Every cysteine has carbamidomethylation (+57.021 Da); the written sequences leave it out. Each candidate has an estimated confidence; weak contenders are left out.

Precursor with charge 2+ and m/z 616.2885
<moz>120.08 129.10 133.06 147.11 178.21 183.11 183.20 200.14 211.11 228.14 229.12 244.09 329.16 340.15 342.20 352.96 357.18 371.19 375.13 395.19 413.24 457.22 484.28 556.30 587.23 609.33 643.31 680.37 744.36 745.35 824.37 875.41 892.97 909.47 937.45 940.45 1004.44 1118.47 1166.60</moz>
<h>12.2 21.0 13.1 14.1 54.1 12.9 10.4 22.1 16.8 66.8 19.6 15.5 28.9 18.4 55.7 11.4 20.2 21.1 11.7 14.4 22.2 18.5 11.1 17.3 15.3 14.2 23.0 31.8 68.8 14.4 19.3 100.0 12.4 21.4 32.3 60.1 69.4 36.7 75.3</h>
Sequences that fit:
1. INEMTSVM(ox)YK (confidence 99%)
Formula: C52H86N12O18S2
Calculated mass: 1230.5624 Da
Precursor error: +0.0 ppm
Bonds covered: 7 of 9
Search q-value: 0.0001
Observed mass: 1230.562 Da
Order not fixed by the main ion series: S6-V7, M8-Y9
Identified fragments:
mz,ion
129.10,y1-H2O
147.11,y1
200.14,a2
211.11,b2-NH3
228.14,b2
244.09,internal NE
340.15,b3-NH3
357.18,b3
457.22,y3
643.31,y5
744.36,y6
875.41,y7
940.45,y8-CH4SO
1004.44,y8
1118.47,y9

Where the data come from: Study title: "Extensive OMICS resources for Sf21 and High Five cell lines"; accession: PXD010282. The study covers Spodoptera frugiperda and Trichoplusia ni. The sample: strain: High Five; material: cells; extract: tryptic peptides, high pH reversed-phase prefractionated; method: MaxQuant Andromeda peak list, HCD FTMS. Protease: trypsin. Fragment m/z values are singly charged equivalents where a charge could be assigned, and as recorded otherwise.